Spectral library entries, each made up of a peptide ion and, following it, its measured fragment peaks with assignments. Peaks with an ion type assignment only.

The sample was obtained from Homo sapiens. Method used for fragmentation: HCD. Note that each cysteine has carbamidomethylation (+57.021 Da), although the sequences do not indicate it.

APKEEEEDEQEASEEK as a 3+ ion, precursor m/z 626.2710
(1064.443 9) y9+;
(1057.431 9) b9+;
(949.419 8) y8+;
(928.400 17) b8+;
(820.368 43) y7+;
(813.366 30) b7+;
(803.351 27) y7-NH3+;
(692.310 85) y6+;
(684.323 23) b6+;
(674.299 8) y6-H2O+;
(666.319 5) b6-H2O+;
(613.288 6) int PKEEE;
(563.270 100) y5+;
(545.260 5) y5-H2O+;
(492.233 51) y4+;
(405.199 7) y3+;
(387.189 9) y3-H2O+;
(373.137 7) int DEQ;
(297.194 6) b3+;
(276.155 42) y2+;
(259.093 14) int EE;
(258.146 26) y2-H2O+;
(258.110 17) int EQ;
(245.078 23) int ED;
(241.082 19) int EE-H2O;
(240.099 15) int EQ-H2O;
(227.066 9) int ED-H2O;
(226.155 8) int PK;
(217.082 8) int SE;
(169.098 6) b2+;
(147.113 17) y1+;
(141.102 8) a2+;
(130.087 4) y1-NH3+;
(129.103 16) y1-H2O+
Match probability: 0.99

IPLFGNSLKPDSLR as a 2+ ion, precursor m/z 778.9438
(1346.753 18) y12+;
(1233.665 26) y11+;
(1182.666 6) b11+;
(1086.593 36) y10+;
(1069.566 9) y10-NH3+;
(1029.572 11) y9+;
(970.572 5) b9+;
(915.526 14) y8+;
(842.478 5) b8+;
(770.438 19) p-NH3++;
(769.942 9) p-H2O++;
(729.395 5) b7+;
(722.403 100) y13++;
(715.411 17) y6+;
(713.895 12) y13-NH3++;
(673.877 12) y12++;
(642.363 5) b6+;
(617.334 31) y11++;
(587.317 46) y5+;
(543.799 5) y10++;
(471.296 5) b4+;
(443.302 6) a4+;
(375.237 29) y3+;
(358.213 12) y3-NH3+;
(324.229 10) b3+;
(211.145 32) b2+;
(183.150 20) a2+;
(175.120 16) y1+;
(120.081 14) imm(F)
Match probability: 0.99

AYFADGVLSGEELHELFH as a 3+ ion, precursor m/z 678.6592
(1310.638 34) y11+;
(1197.548 52) y10+;
(1110.518 26) b11+;
(924.468 9) y7+;
(826.898 10) y15++;
(705.362 8) y12++;
(682.331 14) y5+;
(655.823 28) y11++;
(545.276 10) y4+;
(382.175 13) b3+;
(303.145 15) y2+;
(272.124 12) int DGV;
(244.092 8) int ADG;
(235.108 55) b2+;
(219.114 9) int FA;
(207.113 100) a2+;
(201.125 7) int LS;
(191.118 14) int FA-CO;
(156.077 42) y1+;
(136.076 99) imm(Y);
(120.081 79) imm(F);
(110.071 12) imm(H)
Match probability: 0.99

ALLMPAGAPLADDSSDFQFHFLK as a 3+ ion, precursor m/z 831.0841
(1766.842 45) y15+;
(1749.821 5) y15-NH3+;
(1669.778 7) y14+;
(1556.703 24) y13+;
(1485.662 21) y12+;
(1370.640 14) y11+;
(1255.614 18) y10+;
(1168.582 9) y9+;
(1081.551 8) y8+;
(1032.000 57) y19++;
(1022.993 5) y19-H2O++;
(983.467 7) y18++;
(966.521 13) y7+;
(947.952 8) y17++;
(919.441 5) y16++;
(883.923 55) y15++;
(875.405 5) y15-NH3++;
(874.923 5) y15-H2O++;
(819.453 7) y6+;
(778.852 7) y13++;
(691.393 11) y5+;
(544.326 16) y4+;
(512.234 9) int PLADD;
(507.295 11) int PAGAPL;
(429.254 4) b4+;
(407.266 14) y3+;
(397.208 9) int PLAD;
(394.210 5) int PAGAP;
(298.213 100) b3+;
(297.156 44) int PAGA;
(285.135 5) int FH;
(282.181 8) int APL;
(260.197 4) y2+;
(226.119 38) int PAG;
(211.144 6) int PL;
(185.129 74) b2+;
(183.149 9) int PL-CO
Match probability: 0.99